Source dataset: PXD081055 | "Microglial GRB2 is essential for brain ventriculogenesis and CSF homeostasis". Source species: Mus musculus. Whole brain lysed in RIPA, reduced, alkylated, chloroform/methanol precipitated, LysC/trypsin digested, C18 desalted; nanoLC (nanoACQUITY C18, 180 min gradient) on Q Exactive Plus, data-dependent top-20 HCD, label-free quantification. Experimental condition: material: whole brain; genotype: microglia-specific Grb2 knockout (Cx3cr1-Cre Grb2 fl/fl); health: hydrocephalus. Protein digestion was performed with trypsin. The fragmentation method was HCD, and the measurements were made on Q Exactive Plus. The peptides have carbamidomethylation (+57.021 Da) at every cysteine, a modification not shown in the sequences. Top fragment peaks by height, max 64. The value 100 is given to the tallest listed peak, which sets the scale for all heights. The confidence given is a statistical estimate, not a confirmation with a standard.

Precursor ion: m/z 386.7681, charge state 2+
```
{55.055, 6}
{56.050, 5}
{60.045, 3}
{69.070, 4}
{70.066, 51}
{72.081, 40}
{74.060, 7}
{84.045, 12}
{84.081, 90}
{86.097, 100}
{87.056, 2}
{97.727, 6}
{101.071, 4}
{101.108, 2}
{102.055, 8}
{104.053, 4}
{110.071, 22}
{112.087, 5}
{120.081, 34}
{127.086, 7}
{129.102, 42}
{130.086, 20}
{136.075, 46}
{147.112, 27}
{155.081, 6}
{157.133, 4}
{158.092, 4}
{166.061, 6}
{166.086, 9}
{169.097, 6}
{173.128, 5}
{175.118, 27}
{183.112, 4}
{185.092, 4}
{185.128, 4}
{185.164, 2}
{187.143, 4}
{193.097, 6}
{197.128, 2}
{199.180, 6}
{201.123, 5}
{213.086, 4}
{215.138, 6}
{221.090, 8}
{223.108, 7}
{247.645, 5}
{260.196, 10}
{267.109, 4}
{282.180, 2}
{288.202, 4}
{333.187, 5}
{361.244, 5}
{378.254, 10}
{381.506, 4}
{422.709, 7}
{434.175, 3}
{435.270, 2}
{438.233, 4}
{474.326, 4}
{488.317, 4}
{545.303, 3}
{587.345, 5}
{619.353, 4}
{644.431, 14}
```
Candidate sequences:
1. KLGTLLK	less likely
2. KLGTILK	less likely
3. KLVTAIK	less likely
Precursor neutral mass: 771.522 Da
Interpreted peaks under the best match: 86.097 -> immonium L/I, 84.081 -> immonium K-NH3, 129.102 -> y1-H2O+, 147.112 -> y1+, 130.086 -> y1-NH3+, 644.431 -> y6+, 378.254 -> prec-NH3++, 260.196 -> y2+, 74.060 -> immonium T, 474.326 -> y4+, 101.108 -> a1+, 282.180 -> b3-NH3+